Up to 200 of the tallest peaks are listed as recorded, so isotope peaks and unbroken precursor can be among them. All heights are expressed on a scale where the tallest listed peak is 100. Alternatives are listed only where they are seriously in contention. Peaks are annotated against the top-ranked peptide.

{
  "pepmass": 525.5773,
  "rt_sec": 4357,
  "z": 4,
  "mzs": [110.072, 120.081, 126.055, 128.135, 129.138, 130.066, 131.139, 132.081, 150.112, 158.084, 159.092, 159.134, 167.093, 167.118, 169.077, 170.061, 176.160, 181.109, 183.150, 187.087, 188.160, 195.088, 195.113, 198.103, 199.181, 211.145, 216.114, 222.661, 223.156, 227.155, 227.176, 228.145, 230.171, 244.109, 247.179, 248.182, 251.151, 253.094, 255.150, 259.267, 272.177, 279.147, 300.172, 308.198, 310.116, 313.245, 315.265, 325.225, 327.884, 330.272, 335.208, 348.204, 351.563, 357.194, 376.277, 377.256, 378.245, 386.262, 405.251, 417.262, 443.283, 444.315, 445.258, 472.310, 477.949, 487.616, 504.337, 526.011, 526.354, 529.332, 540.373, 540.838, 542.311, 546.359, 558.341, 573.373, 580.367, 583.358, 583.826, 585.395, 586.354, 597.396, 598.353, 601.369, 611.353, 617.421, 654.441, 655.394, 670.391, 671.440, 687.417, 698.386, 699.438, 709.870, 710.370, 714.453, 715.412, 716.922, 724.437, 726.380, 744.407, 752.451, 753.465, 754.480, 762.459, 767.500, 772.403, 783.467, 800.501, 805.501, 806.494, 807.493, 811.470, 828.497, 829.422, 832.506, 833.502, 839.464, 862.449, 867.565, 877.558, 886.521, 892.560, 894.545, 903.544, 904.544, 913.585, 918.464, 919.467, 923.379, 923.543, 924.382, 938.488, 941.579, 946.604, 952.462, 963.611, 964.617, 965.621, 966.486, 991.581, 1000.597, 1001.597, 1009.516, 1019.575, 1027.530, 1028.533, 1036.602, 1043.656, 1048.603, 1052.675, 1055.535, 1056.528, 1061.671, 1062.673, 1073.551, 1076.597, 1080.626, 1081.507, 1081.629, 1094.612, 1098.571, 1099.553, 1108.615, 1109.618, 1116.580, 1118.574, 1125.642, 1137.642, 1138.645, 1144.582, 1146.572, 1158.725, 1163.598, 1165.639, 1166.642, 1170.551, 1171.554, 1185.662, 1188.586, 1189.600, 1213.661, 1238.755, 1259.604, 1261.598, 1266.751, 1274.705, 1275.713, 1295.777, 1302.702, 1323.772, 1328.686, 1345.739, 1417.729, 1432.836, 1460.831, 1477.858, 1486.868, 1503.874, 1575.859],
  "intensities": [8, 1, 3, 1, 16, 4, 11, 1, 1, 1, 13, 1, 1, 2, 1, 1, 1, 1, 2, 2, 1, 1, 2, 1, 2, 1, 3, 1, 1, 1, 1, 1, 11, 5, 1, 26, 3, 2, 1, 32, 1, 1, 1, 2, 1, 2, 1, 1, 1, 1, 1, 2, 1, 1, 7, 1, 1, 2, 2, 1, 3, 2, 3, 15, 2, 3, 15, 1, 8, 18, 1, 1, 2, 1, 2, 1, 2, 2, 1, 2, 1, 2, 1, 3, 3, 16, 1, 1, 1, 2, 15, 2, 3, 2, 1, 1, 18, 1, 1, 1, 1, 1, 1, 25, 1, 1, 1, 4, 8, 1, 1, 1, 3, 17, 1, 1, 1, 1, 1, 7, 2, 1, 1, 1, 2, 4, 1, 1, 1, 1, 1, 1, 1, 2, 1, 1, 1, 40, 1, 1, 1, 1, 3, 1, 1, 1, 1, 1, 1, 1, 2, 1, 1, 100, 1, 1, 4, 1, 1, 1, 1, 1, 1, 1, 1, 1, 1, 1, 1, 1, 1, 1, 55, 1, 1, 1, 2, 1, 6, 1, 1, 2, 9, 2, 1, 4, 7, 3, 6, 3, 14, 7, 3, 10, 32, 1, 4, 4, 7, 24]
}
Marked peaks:
376.277 → y1
504.337 → y2
617.421 → y3
754.480 → y4
867.565 → y5
964.617 → y6
1061.671 → y7
1158.725 → y8
472.310 → b2
529.332 → b3
715.412 → b4
828.497 → b5
941.579 → b6
228.145 → b2-NH3 2+
698.386 → b4-NH3
811.470 → b5-NH3
444.315 → a2
687.417 → a4
800.501 → a5
913.585 → a6
167.118 → int. PP-CO
183.150 → int. IP-CO
195.113 → int. PP
199.181 → int. LI-CO
211.145 → int. IP
216.114 → int. GW-CO
223.156 → int. LH-CO
227.176 → int. LI
244.109 → int. GW
251.151 → int. LH
272.177 → int. WL-CO
300.172 → int. WL
308.198 → int. IPP
348.204 → int. PLH
357.194 → int. GWL
405.251 → int. IPPP
445.258 → int. PPLH
542.311 → int. PPPLH
558.341 → int. PPLHL
601.369 → int. K(+229.16)GW
655.394 → int. PPPLHL
714.453 → int. K(+229.16)GWL
110.072 → imm H
159.092 → imm W
230.171 → whole tag
128.135 → reporter
129.138 → reporter
131.139 → reporter
965.621 → y6 isotope
1062.673 → y7 isotope
Proposed peptides:
#1 NK(+229.16)GWLIPPPLHLQK(+229.16) | secure
Formula: C95[13C]8H165N23[15N]2O21
Error: -1.0 ppm
Bond coverage: 12 of 13
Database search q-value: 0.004
Protein's organism: Bacillus subtilis

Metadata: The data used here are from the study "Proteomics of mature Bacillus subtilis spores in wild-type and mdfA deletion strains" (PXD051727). The biological source of the sample is Bacillus subtilis PY79. Sample details: strain: PY79; material: mature spores; extract: high pH reversed-phase peptide fraction; fraction: 8. Enzymatic digestion was performed using trypsin. Tandem mass spectra were obtained on Orbitrap Fusion.